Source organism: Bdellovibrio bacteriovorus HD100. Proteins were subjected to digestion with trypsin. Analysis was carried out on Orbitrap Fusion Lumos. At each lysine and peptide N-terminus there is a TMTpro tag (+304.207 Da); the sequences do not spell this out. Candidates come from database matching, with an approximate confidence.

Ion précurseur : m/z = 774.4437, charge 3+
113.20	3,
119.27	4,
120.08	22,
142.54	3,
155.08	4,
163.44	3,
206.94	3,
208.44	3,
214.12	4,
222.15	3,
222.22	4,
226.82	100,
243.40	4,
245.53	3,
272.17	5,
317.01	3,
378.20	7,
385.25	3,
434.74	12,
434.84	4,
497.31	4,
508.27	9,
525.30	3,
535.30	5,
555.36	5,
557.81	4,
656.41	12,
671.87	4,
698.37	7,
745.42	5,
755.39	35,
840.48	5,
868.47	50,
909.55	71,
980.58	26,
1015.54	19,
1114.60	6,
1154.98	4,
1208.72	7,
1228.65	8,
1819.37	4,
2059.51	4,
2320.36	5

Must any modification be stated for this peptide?
No, none.

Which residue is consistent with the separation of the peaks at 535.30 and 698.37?
For a gap of 163.07, the match is tyrosine (Y), with residue mass 163.06.

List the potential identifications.
ETYGLFVNIAPGVTGLLPR
Posterior probability: 99%

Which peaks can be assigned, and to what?
120.08: F immonium
155.08: internal-PG
214.12: internal-VN
272.17: y2
385.25: y3
535.30: b2
555.36: y5
656.41: y6
698.37: b3
755.39: b4
840.48: a5
868.47: b5
909.55: y9
980.58: y10
1015.54: b6
1114.60: b7
1228.65: b8

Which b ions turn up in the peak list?
b2, b3, b4, b5, b6, b7 and b8.